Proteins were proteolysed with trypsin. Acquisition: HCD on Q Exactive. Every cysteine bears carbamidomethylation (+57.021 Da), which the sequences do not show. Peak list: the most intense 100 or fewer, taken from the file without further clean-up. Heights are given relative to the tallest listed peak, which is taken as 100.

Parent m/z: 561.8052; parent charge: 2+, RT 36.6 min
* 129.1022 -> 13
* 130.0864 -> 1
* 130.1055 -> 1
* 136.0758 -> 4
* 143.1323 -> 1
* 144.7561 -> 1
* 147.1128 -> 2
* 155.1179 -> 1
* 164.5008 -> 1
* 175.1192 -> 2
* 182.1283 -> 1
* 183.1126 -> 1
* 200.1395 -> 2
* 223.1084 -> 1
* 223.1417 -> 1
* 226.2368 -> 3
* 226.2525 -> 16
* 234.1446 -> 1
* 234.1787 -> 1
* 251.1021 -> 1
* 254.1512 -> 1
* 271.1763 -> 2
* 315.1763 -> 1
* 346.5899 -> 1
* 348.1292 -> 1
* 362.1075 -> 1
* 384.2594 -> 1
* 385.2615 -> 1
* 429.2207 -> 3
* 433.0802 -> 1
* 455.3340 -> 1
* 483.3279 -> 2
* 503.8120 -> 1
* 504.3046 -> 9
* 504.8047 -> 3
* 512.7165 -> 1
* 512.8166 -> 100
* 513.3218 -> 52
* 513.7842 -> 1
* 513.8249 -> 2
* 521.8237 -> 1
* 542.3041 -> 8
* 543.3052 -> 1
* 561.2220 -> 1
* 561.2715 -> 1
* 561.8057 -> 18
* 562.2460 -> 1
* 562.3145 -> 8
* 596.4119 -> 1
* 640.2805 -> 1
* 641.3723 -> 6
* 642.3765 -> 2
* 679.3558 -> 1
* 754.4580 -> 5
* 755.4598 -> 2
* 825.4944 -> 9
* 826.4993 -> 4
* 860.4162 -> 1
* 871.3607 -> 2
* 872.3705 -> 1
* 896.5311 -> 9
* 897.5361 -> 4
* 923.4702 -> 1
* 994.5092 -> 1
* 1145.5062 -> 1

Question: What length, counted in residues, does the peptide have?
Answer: It contains 10 residues.

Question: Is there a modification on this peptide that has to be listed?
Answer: Affirmative: phosphorylation on S9.

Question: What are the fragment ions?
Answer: 175.12 = y1+ | 182.13 = b2-H2O+ | 183.11 = b2-NH3+ | 200.14 = b2+ | 254.15 = b3-NH3+ | 271.18 = b3+ | 315.18 = y3-H3PO4+ | 384.26 = b4+ | 429.22 = y4-H3PO4+ | 455.33 = a5+ | 483.33 = b5+ | 512.82 = precursor-H3PO4++ | 513.32 = precursor-H3PO4++ isotope | 513.82 = precursor-H3PO4++ 2nd isotope | 542.30 = y5-H3PO4+ | 543.31 = y5-H3PO4+ isotope | 561.81 = precursor++ | 596.41 = b6+ | 640.28 = y5+ | 641.37 = y6-H3PO4+ | 642.38 = y6-H3PO4+ isotope | 754.46 = y7-H3PO4+ | 755.46 = y7-H3PO4+ isotope | 825.49 = y8-H3PO4+ | 826.50 = y8-H3PO4+ isotope | 896.53 = y9-H3PO4+ | 897.54 = y9-H3PO4+ isotope | 923.47 = y8+ | 994.51 = y9+

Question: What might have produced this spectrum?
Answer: KAALVLNAS[Phospho]R - 0.99

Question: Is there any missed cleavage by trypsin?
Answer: Missed after K1; count 1.

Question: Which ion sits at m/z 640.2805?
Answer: The peak at m/z 640.2805 is the ion y5+, which here means the last 5 residues (LNASR), charge 1+.